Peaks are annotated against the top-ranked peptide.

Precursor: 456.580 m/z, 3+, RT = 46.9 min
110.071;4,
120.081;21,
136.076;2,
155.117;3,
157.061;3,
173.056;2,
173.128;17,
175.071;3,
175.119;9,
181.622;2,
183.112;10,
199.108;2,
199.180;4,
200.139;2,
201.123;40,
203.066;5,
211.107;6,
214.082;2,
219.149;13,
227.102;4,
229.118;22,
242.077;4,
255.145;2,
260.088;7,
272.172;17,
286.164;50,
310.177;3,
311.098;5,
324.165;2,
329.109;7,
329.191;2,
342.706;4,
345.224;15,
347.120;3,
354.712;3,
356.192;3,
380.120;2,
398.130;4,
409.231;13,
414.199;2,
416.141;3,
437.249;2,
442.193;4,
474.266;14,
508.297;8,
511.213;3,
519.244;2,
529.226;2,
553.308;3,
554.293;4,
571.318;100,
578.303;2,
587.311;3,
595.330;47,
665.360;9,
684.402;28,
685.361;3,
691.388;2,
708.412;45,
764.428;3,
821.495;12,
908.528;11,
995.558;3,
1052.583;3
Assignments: {"imm(H)": 110.071, "a2": 173.128, "y1": 175.119, "b2-H2O": 183.112, "b2": 201.123, "SDG-H2O internal": 242.077, "y2-NH3": 255.145, "SDG internal": 260.088, "y2": 272.172, "SVH internal": 324.165, "SDGS internal": 347.120, "y6++": 354.712, "y3": 409.231, "ISVH internal": 437.249, "b5-H2O": 442.193, "y4": 508.297, "b6-H2O": 529.226, "y5-NH3": 578.303, "y5": 595.330, "y6-NH3": 691.388, "y6": 708.412, "y7": 821.495, "y8": 908.528, "y9": 995.558, "y10": 1052.583}
Best hit: LSDGSSIISVHPR
Confidence in the match: 0.99
Calculated mass: 1366.7205 Da
Share of listed intensity explained: 42%
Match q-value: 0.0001
Source protein: Carotenoid 9,10(9',10')-cleavage dioxygenase 1 (CCD1, O65572)
Protein positions: 5-17
Species: Arabidopsis thaliana
Measured neutral mass: 1366.718 Da

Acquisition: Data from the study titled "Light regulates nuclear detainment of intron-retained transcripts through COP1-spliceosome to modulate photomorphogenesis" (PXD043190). The material is from Arabidopsis thaliana. The sample: genotype: DCS3 overexpression (HA tag); treatment: immunoprecipitation bait DCS3 (HA tag). Digestion was done with trypsin. MS instrument: Orbitrap Fusion | fragmentation: HCD.